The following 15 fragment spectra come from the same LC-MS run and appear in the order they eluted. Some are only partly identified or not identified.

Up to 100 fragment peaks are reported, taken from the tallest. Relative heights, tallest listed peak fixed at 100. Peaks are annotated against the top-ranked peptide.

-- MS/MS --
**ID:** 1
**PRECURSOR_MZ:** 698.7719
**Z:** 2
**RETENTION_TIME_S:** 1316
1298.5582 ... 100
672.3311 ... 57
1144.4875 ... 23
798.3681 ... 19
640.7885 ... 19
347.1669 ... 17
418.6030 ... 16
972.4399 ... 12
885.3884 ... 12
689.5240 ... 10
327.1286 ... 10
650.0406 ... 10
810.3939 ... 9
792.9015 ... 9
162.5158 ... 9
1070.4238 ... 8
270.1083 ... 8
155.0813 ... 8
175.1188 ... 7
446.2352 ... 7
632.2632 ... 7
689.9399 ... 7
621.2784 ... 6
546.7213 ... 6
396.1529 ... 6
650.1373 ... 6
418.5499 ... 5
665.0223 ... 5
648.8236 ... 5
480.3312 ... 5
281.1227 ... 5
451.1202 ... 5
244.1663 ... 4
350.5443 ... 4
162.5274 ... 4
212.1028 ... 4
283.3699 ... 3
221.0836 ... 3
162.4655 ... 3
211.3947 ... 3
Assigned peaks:
* 672.3311 = y6
* 1144.4875 = y12-H3PO4
* 798.3681 = y8-H3PO4
* 347.1669 = y3
* 972.4399 = y10-H3PO4
* 327.1286 = b4
* 1070.4238 = y10
* 270.1083 = int PGD
* 155.0813 = b2
* 175.1188 = y1
* 446.2352 = y4
* 621.2784 = y13-H3PO4^2
* 396.1529 = b5-H2O
* 451.1202 = int GS[Phospho]PE
* 212.1028 = b3
Best match: GPGDSSGS[Phospho]PEVGDR
Certainty: high
Elemental formula: C51H82N17O27P
Mass error: -0.8 ppm
Stretches of unproven order: G1-P2, S5-S8, P9-E10, G12-D13

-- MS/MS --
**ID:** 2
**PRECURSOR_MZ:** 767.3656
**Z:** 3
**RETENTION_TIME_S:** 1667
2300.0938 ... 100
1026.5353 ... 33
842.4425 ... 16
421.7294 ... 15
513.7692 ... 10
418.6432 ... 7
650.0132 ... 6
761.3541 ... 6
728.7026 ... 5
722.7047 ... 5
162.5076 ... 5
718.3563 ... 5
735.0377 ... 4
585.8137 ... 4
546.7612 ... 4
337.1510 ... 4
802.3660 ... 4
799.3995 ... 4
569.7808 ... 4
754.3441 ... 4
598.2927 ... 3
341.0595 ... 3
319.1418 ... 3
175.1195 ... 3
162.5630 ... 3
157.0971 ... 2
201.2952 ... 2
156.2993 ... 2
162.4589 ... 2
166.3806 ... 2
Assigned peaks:
* 2300.0938 = precursor
* 1026.5353 = y9
* 842.4425 = y7
* 421.7294 = y7^2
* 513.7692 = y9^2
* 175.1195 = y1
Best match: S[Phospho]PTSPQKYPAHPSPQNSLQR
Certainty: very low
Lower-ranked matches: SPTS[Phospho]PQKYPAHPSPQNSLQR (very low); SPTSPQKY[Phospho]PAHPSPQNSLQR (very low)

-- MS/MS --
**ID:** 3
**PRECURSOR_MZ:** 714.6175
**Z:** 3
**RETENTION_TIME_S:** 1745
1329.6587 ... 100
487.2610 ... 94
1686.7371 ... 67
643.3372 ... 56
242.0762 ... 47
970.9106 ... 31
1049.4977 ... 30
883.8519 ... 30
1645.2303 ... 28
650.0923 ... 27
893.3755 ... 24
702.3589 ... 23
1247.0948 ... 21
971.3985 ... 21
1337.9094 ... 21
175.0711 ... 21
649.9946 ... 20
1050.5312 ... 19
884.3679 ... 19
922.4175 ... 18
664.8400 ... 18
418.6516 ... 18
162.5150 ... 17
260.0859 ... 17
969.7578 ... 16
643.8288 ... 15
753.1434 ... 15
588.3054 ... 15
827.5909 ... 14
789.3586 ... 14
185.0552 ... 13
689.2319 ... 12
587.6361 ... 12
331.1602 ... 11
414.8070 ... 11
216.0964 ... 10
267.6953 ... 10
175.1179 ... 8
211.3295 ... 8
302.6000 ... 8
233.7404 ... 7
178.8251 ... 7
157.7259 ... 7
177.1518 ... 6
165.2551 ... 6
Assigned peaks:
* 487.2610 = y4
* 242.0762 = b3-H2O
* 1049.4977 = y9
* 702.3589 = y6
* 175.0711 = a2
* 260.0859 = b3
* 588.3054 = y5
* 185.0552 = b2-H2O
* 175.1179 = y1
Best match: DSGVEDGHES[Phospho]PSYNTPSQR
Certainty: high
Elemental formula: C83H125N26O39P
Mass error: -1.3 ppm
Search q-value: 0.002
Stretches of unproven order: D1-G3, V4-S10, P11-Y13, P16-Q18

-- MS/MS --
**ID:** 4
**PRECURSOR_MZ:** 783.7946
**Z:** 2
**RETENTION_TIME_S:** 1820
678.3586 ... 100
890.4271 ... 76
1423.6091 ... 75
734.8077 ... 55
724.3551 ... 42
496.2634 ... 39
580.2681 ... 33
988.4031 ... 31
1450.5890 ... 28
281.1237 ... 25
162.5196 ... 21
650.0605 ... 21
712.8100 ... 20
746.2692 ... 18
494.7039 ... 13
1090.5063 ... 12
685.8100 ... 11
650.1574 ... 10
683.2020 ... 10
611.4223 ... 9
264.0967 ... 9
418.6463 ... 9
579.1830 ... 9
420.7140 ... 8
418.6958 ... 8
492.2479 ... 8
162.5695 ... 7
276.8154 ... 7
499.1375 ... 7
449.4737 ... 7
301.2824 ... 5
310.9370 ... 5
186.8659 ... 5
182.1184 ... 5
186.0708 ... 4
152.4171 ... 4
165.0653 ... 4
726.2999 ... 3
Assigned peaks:
* 890.4271 = y8-H3PO4
* 734.8077 = precursor-H3PO4^2
* 724.3551 = y6
* 496.2634 = y4
* 988.4031 = y8
* 281.1237 = b3-H3PO4
* 494.7039 = y8^2
* 1090.5063 = y10-H3PO4
* 579.1830 = b5
Best match: NPS[Phospho]EAPS[Phospho]PMPSHR
Certainty: high
Elemental formula: C58H93N19O26P2S
Mass error: +0.7 ppm
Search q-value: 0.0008
Stretches of unproven order: N1-A5, P6-S7, P8-M9, P10-R13

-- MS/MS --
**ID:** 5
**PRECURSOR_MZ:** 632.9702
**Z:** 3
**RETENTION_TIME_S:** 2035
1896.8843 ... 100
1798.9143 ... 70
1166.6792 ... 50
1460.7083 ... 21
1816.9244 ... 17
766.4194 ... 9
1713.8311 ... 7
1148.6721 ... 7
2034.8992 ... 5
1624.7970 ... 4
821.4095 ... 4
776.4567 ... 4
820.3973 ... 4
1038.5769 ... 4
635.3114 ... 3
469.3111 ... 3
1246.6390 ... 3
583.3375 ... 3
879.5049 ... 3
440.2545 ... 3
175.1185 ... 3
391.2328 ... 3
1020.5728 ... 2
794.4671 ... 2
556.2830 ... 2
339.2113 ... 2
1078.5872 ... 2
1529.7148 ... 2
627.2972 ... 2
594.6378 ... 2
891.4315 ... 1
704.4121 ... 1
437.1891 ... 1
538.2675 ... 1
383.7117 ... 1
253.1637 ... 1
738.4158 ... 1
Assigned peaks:
* 1896.8843 = precursor
* 1460.7083 = y12
* 1624.7970 = b14-H3PO4
* 821.4095 = y7
* 635.3114 = y5
* 175.1185 = y1
* 339.2113 = b3-H3PO4
* 1529.7148 = y13-H3PO4
* 627.2972 = precursor-NH3^3
* 437.1891 = b3
* 253.1637 = b2-NH3
Best match: LRS[Phospho]PERQESVFSPER
Certainty: high
Elemental formula: C77H126N25O29P
Mass error: -0.2 ppm
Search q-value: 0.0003
Stretches of unproven order: L1-S3, P4-E8, S9-V10, F11-E14

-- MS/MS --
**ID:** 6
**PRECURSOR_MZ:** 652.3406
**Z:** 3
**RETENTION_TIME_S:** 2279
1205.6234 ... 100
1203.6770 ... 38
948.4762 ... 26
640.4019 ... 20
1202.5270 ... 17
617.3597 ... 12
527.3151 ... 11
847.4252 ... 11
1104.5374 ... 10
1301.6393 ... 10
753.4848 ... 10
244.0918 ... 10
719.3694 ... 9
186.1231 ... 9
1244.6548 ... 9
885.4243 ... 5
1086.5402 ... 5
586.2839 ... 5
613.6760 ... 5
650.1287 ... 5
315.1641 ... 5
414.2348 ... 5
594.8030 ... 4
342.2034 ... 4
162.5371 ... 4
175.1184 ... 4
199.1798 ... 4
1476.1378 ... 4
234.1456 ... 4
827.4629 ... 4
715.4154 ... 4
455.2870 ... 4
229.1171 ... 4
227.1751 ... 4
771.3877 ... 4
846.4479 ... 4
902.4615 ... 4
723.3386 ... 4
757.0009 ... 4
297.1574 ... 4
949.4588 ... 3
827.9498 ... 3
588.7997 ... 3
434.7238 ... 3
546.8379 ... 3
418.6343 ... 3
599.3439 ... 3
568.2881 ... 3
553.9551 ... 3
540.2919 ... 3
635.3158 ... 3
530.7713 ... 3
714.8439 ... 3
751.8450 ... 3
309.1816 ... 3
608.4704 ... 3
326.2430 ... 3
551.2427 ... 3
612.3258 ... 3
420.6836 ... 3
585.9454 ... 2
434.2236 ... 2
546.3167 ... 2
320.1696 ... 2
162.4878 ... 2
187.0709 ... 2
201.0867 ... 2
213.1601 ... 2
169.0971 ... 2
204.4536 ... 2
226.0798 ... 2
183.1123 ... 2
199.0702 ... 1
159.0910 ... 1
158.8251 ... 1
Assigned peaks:
* 640.4019 = b6
* 1202.5270 = y11
* 617.3597 = y6
* 527.3151 = b5
* 1104.5374 = y11-H3PO4
* 753.4848 = b7
* 186.1231 = b2
* 885.4243 = y8
* 315.1641 = b3
* 414.2348 = b4
* 342.2034 = int EVI
* 455.2870 = int EVII
* 771.3877 = y14^2
* 902.4615 = y9-H3PO4
* 297.1574 = b3-H2O
* 599.3439 = y6-H2O
* 714.8439 = y13^2
* 309.1816 = y6^2
* 326.2430 = int VII
* 551.2427 = y10^2
* 169.0971 = b2-NH3
Best match: GKEVIIITTDTS[Phospho]PSGTKK
Certainty: moderate
Lower-ranked matches: GKEVIIITTDT[Phospho]SPSGTKK (very low); GKEVIIITT[Phospho]DTSPSGTKK (very low)

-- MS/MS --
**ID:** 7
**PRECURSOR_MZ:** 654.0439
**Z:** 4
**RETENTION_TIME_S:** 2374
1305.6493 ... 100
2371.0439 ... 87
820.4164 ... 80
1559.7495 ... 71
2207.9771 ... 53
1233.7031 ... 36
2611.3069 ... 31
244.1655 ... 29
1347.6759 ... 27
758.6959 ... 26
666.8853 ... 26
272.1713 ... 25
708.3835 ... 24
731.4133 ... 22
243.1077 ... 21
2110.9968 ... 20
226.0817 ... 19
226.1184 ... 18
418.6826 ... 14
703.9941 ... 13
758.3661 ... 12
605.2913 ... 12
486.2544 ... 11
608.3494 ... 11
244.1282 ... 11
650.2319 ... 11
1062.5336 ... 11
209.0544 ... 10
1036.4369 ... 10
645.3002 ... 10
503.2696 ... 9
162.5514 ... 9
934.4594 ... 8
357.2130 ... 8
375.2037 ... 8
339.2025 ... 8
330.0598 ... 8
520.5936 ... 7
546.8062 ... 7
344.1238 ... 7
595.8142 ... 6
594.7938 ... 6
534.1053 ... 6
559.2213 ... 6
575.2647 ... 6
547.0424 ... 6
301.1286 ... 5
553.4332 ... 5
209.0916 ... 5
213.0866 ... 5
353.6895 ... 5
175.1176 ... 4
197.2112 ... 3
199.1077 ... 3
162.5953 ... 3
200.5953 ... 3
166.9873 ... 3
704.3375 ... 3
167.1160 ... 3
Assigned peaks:
* 2371.0439 = y20
* 1559.7495 = y13
* 244.1655 = y2
* 1347.6759 = y11
* 731.4133 = y6
* 243.1077 = b2
* 2110.9968 = y19-NH3
* 226.0817 = b2-NH3
* 503.2696 = y8^2
* 357.2130 = int IKD
* 375.2037 = y3
* 520.5936 = y13^3
* 344.1238 = int DMP
Best match: NQY[Phospho]GSSHSLPDVQDHHIKDMPK
Certainty: very low
Lower-ranked matches: NQYGSSHS[Phospho]LPDVQDHHIKDMPK (very low); NQYGSS[Phospho]HSLPDVQDHHIKDMPK (very low); NQYGS[Phospho]SHSLPDVQDHHIKDMPK (very low)

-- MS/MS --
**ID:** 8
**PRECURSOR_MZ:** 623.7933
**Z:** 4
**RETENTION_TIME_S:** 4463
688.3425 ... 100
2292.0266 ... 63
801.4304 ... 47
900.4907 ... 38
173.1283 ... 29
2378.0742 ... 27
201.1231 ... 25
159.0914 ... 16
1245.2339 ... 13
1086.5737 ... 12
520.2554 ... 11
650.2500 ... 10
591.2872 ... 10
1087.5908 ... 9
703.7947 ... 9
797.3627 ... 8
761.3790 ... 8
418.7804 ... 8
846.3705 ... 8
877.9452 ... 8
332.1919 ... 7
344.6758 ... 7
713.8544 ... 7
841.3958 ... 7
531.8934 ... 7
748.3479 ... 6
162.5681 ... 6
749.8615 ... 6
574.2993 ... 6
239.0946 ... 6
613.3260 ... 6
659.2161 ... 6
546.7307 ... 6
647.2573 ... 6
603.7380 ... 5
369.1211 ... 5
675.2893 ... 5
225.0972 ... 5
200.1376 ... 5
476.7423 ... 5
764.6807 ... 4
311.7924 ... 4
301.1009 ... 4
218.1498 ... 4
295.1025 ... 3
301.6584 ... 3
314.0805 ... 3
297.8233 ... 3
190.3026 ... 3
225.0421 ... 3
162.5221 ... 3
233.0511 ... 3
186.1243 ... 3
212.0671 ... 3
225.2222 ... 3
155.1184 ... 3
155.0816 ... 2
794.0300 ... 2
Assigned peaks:
* 688.3425 = y7
* 2292.0266 = y21
* 801.4304 = y8
* 900.4907 = y9
* 173.1283 = a2
* 201.1231 = b2
* 159.0914 = W immonium
* 1086.5737 = y10
* 520.2554 = y5
* 591.2872 = y6
* 703.7947 = b13^2
* 846.3705 = b15^2
* 332.1919 = y3
* 344.6758 = y7^2
* 225.0972 = int SH
* 200.1376 = y2-H2O
* 764.6807 = y21^3
* 218.1498 = y2
Best match: LSSESHHGGS[Phospho]PIHWVLPAGMNAK
Certainty: moderate
Lower-ranked matches: LSS[Phospho]ESHHGGSPIHWVLPAGMNAK (very low); LSSES[Phospho]HHGGSPIHWVLPAGMNAK (very low)

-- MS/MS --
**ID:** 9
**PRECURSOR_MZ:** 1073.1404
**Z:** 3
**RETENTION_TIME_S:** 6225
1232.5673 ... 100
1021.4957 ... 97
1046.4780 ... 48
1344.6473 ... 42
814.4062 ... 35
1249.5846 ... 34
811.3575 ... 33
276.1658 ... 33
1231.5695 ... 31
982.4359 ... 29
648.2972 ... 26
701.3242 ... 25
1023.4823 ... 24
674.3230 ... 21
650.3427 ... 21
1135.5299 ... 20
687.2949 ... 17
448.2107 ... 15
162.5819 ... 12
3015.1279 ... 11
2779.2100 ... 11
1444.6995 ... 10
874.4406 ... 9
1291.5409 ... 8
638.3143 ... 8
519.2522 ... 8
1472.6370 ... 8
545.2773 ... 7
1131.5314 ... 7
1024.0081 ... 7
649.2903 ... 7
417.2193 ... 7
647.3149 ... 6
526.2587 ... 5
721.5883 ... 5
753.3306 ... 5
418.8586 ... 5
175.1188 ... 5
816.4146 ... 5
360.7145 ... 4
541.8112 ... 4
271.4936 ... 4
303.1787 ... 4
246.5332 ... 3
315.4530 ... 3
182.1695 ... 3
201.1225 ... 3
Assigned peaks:
* 1232.5673 = y11-NH3
* 1021.4957 = y9
* 1249.5846 = y11
* 811.3575 = y7
* 276.1658 = y2
* 1231.5695 = y11-H2O
* 982.4359 = b9-H3PO4
* 648.2972 = y6
* 1135.5299 = y10
* 687.2949 = b12-H2O^2
* 448.2107 = y4
* 519.2522 = y5
* 1472.6370 = b13-H2O
* 647.3149 = b12-H3PO4^2
* 526.2587 = b5
* 175.1188 = y1
* 201.1225 = b2
Best match: SLSHTHSYS[Phospho]PITVESDFNNPLYEAGDTR
Certainty: moderate
Lower-ranked matches: SLSHTHS[Phospho]YSPITVESDFNNPLYEAGDTR (very low)

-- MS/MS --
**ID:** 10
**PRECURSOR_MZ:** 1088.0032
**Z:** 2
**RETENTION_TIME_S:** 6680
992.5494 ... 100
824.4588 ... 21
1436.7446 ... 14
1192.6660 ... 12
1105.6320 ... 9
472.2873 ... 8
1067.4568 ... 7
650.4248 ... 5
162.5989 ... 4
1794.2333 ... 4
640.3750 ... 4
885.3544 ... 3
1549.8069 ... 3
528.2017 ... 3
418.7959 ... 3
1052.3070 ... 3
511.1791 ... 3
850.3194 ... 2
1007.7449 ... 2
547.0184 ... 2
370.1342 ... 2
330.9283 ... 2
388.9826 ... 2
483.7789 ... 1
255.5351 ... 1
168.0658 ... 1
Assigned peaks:
* 992.5494 = y10
* 824.4588 = y8
* 1436.7446 = y14
* 1192.6660 = y12
* 1105.6320 = y11
* 472.2873 = y4
* 640.3750 = y6
* 885.3544 = b9-H3PO4
* 1549.8069 = y15
* 528.2017 = b6-H3PO4
Best match: S[Phospho]ASDNALDESLPAPSPAPSLR
Certainty: low
Lower-ranked matches: SAS[Phospho]DNALDESLPAPSPAPSLR (very low)

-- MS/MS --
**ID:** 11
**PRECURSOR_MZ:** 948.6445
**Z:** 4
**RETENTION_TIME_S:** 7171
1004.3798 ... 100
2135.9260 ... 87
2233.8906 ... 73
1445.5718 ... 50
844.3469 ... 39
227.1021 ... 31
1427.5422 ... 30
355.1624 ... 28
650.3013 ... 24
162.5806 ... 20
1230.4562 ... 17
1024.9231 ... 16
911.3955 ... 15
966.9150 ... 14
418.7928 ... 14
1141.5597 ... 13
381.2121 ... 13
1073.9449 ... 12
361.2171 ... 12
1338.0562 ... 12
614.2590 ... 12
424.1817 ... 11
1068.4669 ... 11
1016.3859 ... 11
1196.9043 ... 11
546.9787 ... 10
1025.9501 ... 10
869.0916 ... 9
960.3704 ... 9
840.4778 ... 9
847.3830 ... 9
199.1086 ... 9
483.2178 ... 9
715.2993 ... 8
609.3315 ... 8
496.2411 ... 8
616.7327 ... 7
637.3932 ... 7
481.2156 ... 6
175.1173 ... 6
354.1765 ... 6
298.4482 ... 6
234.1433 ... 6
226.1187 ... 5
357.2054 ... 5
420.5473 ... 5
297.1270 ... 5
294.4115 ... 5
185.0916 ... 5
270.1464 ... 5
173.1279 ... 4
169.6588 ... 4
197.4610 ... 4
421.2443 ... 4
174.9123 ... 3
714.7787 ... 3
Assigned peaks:
* 1004.3798 = b8
* 2135.9260 = y19-H3PO4
* 2233.8906 = y19
* 1445.5718 = b12
* 844.3469 = b7
* 227.1021 = int PE
* 1427.5422 = b12-H2O
* 355.1624 = int PEQ
* 1230.4562 = b10
* 381.2121 = y3
* 1073.9449 = y18^2
* 614.2590 = b5
* 1068.4669 = y19-H3PO4^2
* 199.1086 = int PE-CO
* 483.2178 = int PQQE
* 715.2993 = b6
* 609.3315 = y5
* 496.2411 = y4
* 354.1765 = int PQQ
* 234.1433 = y2
* 226.1187 = int PQ
Best match: MPQQETEC[Carbamidomethyl]PEQSLSVEC[Carbamidomethyl]GQES[Phospho]PEHSFALDFSK
Certainty: low
Lower-ranked matches: MPQQETEC[Carbamidomethyl]PEQSLSVEC[Carbamidomethyl]GQESPEHS[Phospho]FALDFSK (very low)

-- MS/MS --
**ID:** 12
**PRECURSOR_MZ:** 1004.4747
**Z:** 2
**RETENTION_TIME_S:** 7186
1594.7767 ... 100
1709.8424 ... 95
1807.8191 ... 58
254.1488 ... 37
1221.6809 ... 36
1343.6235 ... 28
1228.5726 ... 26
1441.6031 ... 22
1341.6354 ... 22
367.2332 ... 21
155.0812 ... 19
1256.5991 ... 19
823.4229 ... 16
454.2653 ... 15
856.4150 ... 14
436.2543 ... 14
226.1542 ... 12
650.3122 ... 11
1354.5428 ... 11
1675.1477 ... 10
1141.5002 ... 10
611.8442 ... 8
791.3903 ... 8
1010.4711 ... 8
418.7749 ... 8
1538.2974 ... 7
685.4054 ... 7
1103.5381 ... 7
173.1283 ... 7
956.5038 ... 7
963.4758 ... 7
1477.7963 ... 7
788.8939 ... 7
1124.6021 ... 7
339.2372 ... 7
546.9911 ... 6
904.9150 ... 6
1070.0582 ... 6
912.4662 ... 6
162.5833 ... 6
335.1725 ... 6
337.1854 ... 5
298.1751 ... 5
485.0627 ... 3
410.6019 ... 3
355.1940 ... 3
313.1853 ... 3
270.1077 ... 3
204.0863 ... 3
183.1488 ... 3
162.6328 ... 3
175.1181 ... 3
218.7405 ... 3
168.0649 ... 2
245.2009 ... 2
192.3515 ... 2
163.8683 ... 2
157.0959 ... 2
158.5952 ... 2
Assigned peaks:
* 1709.8424 = y18-H3PO4
* 1807.8191 = y18
* 254.1488 = int PGV
* 1343.6235 = y14-H3PO4
* 1441.6031 = y14
* 367.2332 = int LPGV
* 1256.5991 = y13-H3PO4
* 454.2653 = b5
* 436.2543 = b5-H2O
* 1354.5428 = y13
* 173.1283 = a2
* 337.1854 = b4-H2O
* 298.1751 = b3
* 355.1940 = b4
Best match: SLPGVLSGSSS[Phospho]PHLGTAYTP
Certainty: low
Lower-ranked matches: SLPGVLSGSS[Phospho]SPHLGTAYTP (very low); SLPGVLSGSSSPHLGTAYT[Phospho]P (very low); SLPGVLSGS[Phospho]SSPHLGTAYTP (very low)

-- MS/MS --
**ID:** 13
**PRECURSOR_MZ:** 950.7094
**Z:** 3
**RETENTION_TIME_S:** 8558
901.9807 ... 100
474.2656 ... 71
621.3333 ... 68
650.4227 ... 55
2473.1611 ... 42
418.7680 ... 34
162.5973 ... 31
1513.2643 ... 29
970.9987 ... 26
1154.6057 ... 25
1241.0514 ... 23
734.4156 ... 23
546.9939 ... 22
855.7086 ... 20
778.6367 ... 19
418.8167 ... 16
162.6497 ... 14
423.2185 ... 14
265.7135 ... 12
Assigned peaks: no ion series assigned
Best match: unknown

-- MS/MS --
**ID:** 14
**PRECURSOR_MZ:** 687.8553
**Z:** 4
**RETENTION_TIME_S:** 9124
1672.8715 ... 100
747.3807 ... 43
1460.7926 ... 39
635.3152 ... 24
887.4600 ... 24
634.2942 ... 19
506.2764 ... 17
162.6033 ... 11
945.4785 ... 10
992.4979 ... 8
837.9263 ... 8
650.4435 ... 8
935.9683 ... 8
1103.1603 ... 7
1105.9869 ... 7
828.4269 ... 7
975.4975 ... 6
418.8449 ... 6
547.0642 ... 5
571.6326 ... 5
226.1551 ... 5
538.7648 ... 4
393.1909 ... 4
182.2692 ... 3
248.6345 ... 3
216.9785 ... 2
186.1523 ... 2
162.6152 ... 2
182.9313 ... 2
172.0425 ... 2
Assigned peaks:
* 1672.8715 = y15
* 747.3807 = b6
* 1460.7926 = y13
* 635.3152 = y5
* 887.4600 = y16^2
* 634.2942 = b5
* 506.2764 = y4
* 992.4979 = b18-NH3^2
* 935.9683 = y17-H2O^2
* 828.4269 = y15-NH3^2
* 975.4975 = b8
* 226.1551 = b2
* 393.1909 = y3
Best match: KPS[Phospho]LQLLDTPDGLRDLGTLELMSR
Certainty: high
Elemental formula: C115H199N32O41PS
Mass error: -0.3 ppm
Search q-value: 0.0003
Stretches of unproven order: K1-P2, S3-Q5, L7-D8, P10-D11, G12-L19, M22-R24

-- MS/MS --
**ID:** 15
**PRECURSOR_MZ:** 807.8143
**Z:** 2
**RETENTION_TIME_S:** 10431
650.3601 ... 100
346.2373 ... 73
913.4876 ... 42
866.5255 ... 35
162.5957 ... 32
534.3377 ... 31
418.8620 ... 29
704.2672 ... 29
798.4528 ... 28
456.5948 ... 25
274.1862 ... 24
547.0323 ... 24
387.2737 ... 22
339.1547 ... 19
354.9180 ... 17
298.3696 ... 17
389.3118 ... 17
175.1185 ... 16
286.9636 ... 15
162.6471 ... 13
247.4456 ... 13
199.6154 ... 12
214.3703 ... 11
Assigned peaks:
* 913.4876 = y7
* 534.3377 = y4
* 798.4528 = y6
* 274.1862 = y2
* 387.2737 = y3
* 175.1185 = y1
Best match: [Gln->pyro-Glu]-QQS[Phospho]S[Phospho]QDTYFIVR
Certainty: very high
Elemental formula: C64H97N17O28P2
Mass error: -1.5 ppm
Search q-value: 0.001
Stretches of unproven order: Q1-Q5, T7-Y8

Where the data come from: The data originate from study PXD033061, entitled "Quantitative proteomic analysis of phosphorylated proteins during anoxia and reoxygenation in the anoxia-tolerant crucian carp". Taxon: Carassius carassius. Experimental condition: material: brain; extract: phosphopeptides (TiO2 enrichment). Cleaved with trypsin. The data come from Q Exactive.